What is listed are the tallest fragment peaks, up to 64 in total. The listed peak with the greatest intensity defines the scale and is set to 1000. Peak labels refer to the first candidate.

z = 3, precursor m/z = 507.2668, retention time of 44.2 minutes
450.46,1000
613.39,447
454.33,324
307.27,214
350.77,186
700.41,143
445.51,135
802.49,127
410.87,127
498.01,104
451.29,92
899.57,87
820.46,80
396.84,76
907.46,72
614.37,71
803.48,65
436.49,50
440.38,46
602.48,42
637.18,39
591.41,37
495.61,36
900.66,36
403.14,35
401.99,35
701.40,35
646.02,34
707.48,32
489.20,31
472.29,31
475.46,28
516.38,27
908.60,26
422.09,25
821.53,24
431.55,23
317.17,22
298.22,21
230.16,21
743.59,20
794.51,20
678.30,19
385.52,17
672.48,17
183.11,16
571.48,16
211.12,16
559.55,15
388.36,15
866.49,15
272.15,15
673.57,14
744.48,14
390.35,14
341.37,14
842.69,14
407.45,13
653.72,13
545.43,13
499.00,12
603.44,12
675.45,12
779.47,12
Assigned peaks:
403.14: y3 +NNR
516.38: y4 +L
613.39: y5 +P
307.27: y5²⁺
700.41: y6 +S
350.77: y6²⁺
646.02: y11²⁺
230.16: b2 +TK
707.48: b6
820.46: b7 +I
410.87: b7²⁺
907.46: b8 +S
454.33: b8²⁺
802.49: b7-H2O
445.51: b8-H2O²⁺
614.37: y5 13C
701.40: y6 13C
803.48: b7-H2O 13C
821.53: b7 13C
908.60: b8 13C
Matches:
1) TKFTDNISPLNNR, probability 99%
Modifications: none
Chemical formula: C65H106N20O22
Theoretical neutral mass: 1518.7791 Da
Explained intensity: 50%
Bonds covered: 6 of 12
Precursor neutral mass: 1518.779 Da
Order not fixed by the main ion series: T1-K2, F3-N6, N11-R13

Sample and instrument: The biological material was derived from Clostridioides difficile 050-P50-2011. The study examines how Clostridioides difficile adapts to iron limitation and what role the ferric uptake regulator Fur plays, using transcriptomics, proteomics and metabolomics. Wild type and a fur mutant were grown in minimal medium with low (0.2 µM) or high (15 µM) iron and harvested in exponential phase. The sample was digested using trypsin. Acquisition details: instrument LTQ Orbitrap Elite, fragmentation CID. Fragment masses are of low resolution, good to about 0.5 m/z.